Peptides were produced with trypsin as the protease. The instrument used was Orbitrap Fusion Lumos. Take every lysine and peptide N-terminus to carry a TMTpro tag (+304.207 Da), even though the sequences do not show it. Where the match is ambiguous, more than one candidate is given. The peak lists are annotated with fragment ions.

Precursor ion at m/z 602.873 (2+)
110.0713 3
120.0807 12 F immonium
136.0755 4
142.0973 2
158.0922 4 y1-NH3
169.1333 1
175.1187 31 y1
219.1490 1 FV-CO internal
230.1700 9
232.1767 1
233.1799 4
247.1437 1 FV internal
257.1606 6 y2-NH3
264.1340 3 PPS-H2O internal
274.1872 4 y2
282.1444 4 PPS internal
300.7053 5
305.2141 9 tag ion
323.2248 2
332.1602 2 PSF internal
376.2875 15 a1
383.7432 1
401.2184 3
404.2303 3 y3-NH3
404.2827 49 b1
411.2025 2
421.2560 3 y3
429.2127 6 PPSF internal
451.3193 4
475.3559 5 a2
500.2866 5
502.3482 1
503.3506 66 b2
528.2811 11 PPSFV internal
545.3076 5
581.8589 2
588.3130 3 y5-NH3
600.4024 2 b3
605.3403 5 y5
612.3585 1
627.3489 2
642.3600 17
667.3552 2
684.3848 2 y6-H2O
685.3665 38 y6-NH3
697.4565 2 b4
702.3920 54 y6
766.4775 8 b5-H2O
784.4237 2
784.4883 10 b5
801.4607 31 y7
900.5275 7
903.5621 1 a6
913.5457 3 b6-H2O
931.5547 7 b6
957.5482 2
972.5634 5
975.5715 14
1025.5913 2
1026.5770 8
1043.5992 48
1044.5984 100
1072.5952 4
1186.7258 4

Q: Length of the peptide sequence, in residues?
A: A total of 8 residues.

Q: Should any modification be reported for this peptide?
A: No modification to report.

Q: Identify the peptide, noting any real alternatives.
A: VVPPSFVR (99%)

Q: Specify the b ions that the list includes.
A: b1, b2, b3, b4, b5 and b6.

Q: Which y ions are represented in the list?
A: y1, y2, y3, y5, y6 and y7.

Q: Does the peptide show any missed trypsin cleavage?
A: It has none.